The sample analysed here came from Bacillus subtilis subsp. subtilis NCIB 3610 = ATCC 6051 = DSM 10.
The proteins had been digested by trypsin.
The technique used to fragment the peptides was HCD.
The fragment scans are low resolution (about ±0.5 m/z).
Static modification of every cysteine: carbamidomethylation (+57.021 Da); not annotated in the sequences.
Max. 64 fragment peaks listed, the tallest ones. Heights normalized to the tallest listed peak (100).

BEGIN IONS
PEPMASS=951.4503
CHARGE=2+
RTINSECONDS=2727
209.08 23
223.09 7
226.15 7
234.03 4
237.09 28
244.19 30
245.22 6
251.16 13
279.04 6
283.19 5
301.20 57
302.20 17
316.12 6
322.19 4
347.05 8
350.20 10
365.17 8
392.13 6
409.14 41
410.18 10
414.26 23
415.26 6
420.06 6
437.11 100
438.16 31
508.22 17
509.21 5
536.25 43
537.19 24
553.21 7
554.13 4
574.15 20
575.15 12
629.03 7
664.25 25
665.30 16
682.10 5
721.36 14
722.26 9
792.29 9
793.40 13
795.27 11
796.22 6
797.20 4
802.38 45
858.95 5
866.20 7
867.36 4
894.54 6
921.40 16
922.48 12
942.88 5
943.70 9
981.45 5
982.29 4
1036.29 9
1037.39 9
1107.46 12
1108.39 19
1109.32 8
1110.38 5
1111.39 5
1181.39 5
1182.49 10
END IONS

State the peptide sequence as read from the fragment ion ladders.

Precursor m/z = 951.4503, charge = 2+, neutral mass = 1900.886 Da.

From a start of water plus a proton (19.018), the y ions read from the C-terminal end:
y2 244.19: +225.17 = a gap that may be K/Q + P (this step gives no order)
y3 301.20: +57.01 = G
y4 414.26: +113.06 = L/I
y5 574.15: +159.89 = C(+57.02)
y6 721.36: +147.21 = F
y7 792.29: +70.93 = A
y8 921.40: +129.11 = E
y9 1036.29: +114.89 = D
y10 1107.46: +71.17 = A
How far from the last y ion to MH+? 794.43 = residues left unassigned

Stepping through the b ions from the N-terminus, beginning from a proton (1.007):
b(n) 437.11: +436.10 = residues left unassigned
b(n) 536.25: +99.14 = V
b(n) 664.25: +128.00 = K/Q
b(n) 795.27: +131.02 = M
b(n) 981.45: +186.18 = a gap that may be W, or A + D, or E + G, or S + V (this step gives no order)
b(n) 1181.39: +199.94 = a gap that may be A + E, or L/I + S, or T + V (this step gives no order)

Combined: <gap 436.10>V(K/Q)MADEAFCLG<gap 225.17>. These steps give only the mass of each gap. Read L as L or I.

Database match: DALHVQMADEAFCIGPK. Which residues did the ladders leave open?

The gap of 436.10 is DALH, calculated 436.207.
The gap of 225.17 is PK, calculated 225.148.
The whole peptide comes to 1900.881 Da, against 1900.886 measured.

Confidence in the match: 0.99
What each peak is:
y2-H2O 226.15
y2 244.19
y3-H2O 283.19
y3 301.20
a4 409.14
y4 414.26
y4 isotope 415.26
b4 437.11
b4 isotope 438.16
a5 508.22
b5 536.25
y5 574.15
b6 664.25
y6 721.36
y6 isotope 722.26
y7 792.29
b7 795.27
b7 isotope 796.22
y8 921.40
y8 isotope 922.48
b9 981.45
y9 1036.29
y10 1107.46
b11 1181.39